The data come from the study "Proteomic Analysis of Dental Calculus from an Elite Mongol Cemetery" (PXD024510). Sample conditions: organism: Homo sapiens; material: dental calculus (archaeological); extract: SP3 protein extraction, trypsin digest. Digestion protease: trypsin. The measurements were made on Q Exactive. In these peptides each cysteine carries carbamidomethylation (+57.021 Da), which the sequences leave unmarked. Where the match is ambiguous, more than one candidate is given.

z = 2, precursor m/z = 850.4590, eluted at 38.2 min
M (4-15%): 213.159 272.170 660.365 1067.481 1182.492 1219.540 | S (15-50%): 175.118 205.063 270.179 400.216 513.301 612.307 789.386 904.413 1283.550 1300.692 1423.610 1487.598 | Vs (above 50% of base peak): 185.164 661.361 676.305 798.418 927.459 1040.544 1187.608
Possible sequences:
* VGKDLFIQ(deam)HGLTTNR 0.99
Modified residues: deamidation on Q8; Formula: C75H122N22O23; Error: -1.1 ppm; Explained intensity: 55%; Backbone bonds with an ion: 7 of 14; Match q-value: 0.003; Precursor neutral mass: 1698.903 Da; Order taken from the database: V1-D4, G10-N14
Fragment matches: y1 at 175.118, b4 at 400.216, b5 at 513.301, b6 at 660.365, y6 at 661.361, y7 at 798.418, y8 at 927.459, y9 at 1040.544, y10 at 1187.608, y11 at 1300.692